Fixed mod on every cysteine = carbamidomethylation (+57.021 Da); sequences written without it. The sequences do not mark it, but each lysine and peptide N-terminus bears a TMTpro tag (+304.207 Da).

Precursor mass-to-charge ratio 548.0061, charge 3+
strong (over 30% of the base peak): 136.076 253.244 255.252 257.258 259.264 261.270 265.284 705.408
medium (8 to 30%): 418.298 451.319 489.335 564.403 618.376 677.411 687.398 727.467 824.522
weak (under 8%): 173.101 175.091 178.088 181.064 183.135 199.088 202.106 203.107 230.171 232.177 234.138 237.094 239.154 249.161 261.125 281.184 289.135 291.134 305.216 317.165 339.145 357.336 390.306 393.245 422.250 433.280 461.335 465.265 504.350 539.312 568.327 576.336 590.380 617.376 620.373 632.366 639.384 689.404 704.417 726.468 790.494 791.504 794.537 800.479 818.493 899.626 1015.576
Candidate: IAESIPYLK
Reliability: 0.99
Modified residues: only the fixed ones; Molecular formula: C65[13C]14H130N12[15N]4O20; Theoretical neutral mass: 1640.9998 Da; Bonds covered: 8 of 8; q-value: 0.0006; Precursor neutral mass: 1640.996 Da; Residues the ladder does not order: none
Fragment annotation: 136.076 [Imm-Y] | 305.216 [tag ion] | 390.306 [a1] | 418.298 [b1] | 451.319 [y1] | 461.335 [a2] | 489.335 [b2] | 564.403 [y2] | 590.380 [a3] | 618.376 [b3] | 677.411 [a4] | 687.398 [b4-H2O] | 705.408 [b4] | 727.467 [y3] | 790.494 [a5] | 800.479 [b5-H2O] | 818.493 [b5] | 824.522 [y4]

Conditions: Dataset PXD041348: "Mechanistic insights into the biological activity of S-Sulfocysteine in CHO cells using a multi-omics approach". The sample was taken from Cricetulus griseus. Digestion: trypsin. What were the spectra measured on? timsTOF Pro.